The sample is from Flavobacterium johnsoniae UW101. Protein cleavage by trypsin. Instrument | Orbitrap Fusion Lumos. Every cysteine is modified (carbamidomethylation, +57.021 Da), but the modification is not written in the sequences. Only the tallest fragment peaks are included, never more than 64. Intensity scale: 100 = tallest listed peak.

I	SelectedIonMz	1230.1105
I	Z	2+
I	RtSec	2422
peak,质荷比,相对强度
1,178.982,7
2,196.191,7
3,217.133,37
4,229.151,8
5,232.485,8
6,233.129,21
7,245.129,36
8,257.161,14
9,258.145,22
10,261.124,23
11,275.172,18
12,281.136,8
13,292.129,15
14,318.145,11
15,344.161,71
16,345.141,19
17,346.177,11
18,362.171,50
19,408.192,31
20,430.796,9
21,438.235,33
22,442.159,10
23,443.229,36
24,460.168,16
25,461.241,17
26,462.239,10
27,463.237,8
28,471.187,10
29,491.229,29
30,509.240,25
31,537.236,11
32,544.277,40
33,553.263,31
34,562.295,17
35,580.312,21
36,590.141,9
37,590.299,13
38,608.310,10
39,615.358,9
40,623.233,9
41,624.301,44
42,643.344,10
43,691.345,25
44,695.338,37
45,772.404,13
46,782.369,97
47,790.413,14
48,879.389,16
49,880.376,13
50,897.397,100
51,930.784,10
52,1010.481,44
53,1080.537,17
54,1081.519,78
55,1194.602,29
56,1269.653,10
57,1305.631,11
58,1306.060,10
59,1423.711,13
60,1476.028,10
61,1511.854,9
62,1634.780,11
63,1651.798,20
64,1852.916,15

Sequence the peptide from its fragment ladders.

The neutral mass of the precursor (m/z 1230.1105, 2+) is 2458.206 Da.

y ladder, read from the C-terminal end, beginning with water plus a proton (19.018):
y2 275.172: +256.154 = a gap that fits K + Q (order open)
y3 438.235: +163.063 = Y
y4 553.263: +115.028 = D
y5 624.301: +71.038 = A
y6 695.338: +71.037 = A
y7 782.369: +87.031 = S
y8 897.397: +115.028 = a gap consistent with D
y9 1010.481: +113.084 = L/I
y10 1081.519: +71.038 = A
y11 1194.602: +113.083 = L/I
y13 1423.711: +229.109 = a gap that fits Q + T (order open)
y15 1651.798: +228.087 = a gap that fits M + P, or N + N (order open)
Gap from the last y ion to MH+: 807.42 = residues left unassigned

b-ion ladder, read starting at the N-terminus, from a single proton (1.007):
b2 245.129: +244.122 = a gap that fits F + P, or L/I + M (order open)
b3 408.192: +163.063 = Y
b4 509.240: +101.048 = T
b5 608.310: +99.070 = V

The complement of y 1651.798 lies 200.11 from b 608.310: a gap that fits L/I + S, or T + V (order open)

Reading, N- to C-terminus: <244.122>YTV<200.11><228.087><229.109>LAL<115.028>SAADY<256.154> (unresolved stretches are given as masses). Each L may be isoleucine.

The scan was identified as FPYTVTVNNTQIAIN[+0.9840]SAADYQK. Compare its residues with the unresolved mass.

- FP: calculated 244.121, observed 244.122
- TV: calculated 200.116, observed 200.11
- NN: calculated 228.086, observed 228.087
- TQ: calculated 229.106, observed 229.109
- N[+0.9840]: calculated 115.027, observed 115.028
- QK: calculated 256.154, observed 256.154
Peptide mass: 2458.202 Da (calculated).

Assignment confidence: 99%
Assignments:
- 217.133: a2
- 233.129: int(PY-CO)
- 245.129: b2
- 257.161: y2-H2O
- 258.145: y2-NH3
- 261.124: int(PY)
- 275.172: y2
- 292.129: int(YQ)
- 344.161: int(PYT-H2O)
- 345.141: int(N[+0.9840]SAA)
- 362.171: int(PYT)
- 408.192: b3
- 438.235: y3
- 461.241: int(PYTV)
- 491.229: b4-H2O
- 509.240: b4
- 553.263: y4
- 580.312: a5
- 590.299: b5-H2O
- 608.310: b5
- 624.301: y5
- 691.345: b6-H2O
- 695.338: y6
- 782.369: y7
- 790.413: b7-H2O
- 879.389: y8-H2O
- 880.376: y8-NH3
- 897.397: y8
- 1010.481: y9
- 1081.519: y10
- 1194.602: y11
- 1305.631: y12-NH3
- 1423.711: y13
- 1634.780: y15-NH3
- 1651.798: y15